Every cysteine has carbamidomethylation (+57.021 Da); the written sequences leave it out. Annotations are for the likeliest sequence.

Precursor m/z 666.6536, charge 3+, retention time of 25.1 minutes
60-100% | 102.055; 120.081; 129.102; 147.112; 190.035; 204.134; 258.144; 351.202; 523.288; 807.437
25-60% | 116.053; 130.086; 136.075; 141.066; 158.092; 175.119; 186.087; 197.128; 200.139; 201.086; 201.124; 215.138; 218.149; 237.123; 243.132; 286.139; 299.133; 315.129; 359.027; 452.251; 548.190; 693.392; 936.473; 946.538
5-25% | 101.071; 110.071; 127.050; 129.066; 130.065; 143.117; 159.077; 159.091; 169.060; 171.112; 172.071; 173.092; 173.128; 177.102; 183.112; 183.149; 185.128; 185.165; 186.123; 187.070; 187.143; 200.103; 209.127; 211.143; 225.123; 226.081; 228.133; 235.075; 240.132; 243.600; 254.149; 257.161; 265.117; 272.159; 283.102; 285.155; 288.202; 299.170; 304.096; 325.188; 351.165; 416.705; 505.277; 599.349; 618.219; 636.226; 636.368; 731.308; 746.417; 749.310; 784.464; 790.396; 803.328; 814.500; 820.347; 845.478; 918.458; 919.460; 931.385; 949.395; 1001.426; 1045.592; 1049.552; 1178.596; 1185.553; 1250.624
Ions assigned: 102.055 is Imm-E | 120.081 is Imm-F | 523.288 is y5 | 129.102 is y1-H2O | 204.134 is y2 | 807.437 is y8 | 351.202 is y3 | 147.112 is y1 | 186.087 is b2 | 452.251 is y4 | 936.473 is y9 | 158.092 is a2 | 693.392 is y7 | 315.129 is b3 | 130.086 is y1-NH3 | 949.395 is b9 | 186.123 is y2-H2O | 919.460 is y9-NH3 | 636.368 is y6 | 618.219 is b6-H2O | 1049.552 is y10 | 749.310 is b7 | 820.347 is b8 | 285.155 is int NGI | 918.458 is y9-H2O | 169.060 is b2-NH3 | 505.277 is y5-H2O | 272.159 is int SLA | 254.149 is int SLA-H2O | 803.328 is b8-NH3 | 931.385 is b9-H2O | 1178.596 is y11 | 731.308 is b7-H2O | 636.226 is b6 | 790.396 is y8-NH3
Hits: {"NAESM(+15.99)SLAEIENGIATFGK": "confident"}
Modifications: oxidation on M5
Monoisotopic mass: 1996.9412 Da
Error: -1.1 ppm
Matched intensity: 48%
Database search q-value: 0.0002

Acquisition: The sample was digested using trypsin. Setup: Q Exactive HF, HCD.